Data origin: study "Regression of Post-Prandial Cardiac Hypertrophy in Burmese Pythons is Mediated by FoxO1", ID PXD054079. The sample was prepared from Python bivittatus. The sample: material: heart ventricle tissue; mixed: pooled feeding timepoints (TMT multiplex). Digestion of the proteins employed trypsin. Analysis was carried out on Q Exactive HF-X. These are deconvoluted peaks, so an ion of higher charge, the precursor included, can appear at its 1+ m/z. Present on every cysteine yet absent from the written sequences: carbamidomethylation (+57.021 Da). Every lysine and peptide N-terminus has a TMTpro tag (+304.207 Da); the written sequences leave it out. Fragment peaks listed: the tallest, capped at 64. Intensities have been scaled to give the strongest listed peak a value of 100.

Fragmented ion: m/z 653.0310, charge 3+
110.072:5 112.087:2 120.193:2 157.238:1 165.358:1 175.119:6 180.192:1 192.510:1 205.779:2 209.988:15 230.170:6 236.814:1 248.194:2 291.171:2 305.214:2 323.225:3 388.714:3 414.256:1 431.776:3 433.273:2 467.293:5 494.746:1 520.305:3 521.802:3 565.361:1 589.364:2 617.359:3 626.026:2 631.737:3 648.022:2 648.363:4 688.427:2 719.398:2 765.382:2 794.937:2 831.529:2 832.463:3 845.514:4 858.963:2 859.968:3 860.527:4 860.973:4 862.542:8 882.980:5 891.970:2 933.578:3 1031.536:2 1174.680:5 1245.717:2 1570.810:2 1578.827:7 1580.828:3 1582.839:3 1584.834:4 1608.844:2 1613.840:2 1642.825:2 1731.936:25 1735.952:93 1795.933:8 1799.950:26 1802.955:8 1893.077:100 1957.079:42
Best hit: GASQAGM(ox)TAPGTKR (0.90)
Modifications: oxidation on M7; Formula: C69[13C]14H143N21[15N]4O26S; Theoretical neutral mass: 1956.0708 Da; Error: +0.2 ppm; Explained intensity: 23%; Backbone bonds with an ion: 7 of 13; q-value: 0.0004; Protein's organism: Python bivittatus; Order not fixed by the main ion series: G1-A2, G6-T8, P10-K13
Marked peaks: immonium R-NH3 at 112.087; y1 at 175.119; cleaved tag at 305.214; y5++ at 431.776; b2 at 433.273; y6++ at 467.293; b3 at 520.305; b4 at 648.363; b5 at 719.398; y5-NH3 at 845.514; y5 at 862.542; b13-H2O++ at 882.980; y6 at 933.578; b9-CH4SO at 1031.536; y9-CH4SO at 1174.680; y10-CH4SO at 1245.717; y13-NH3 at 1578.827; prec at 1957.079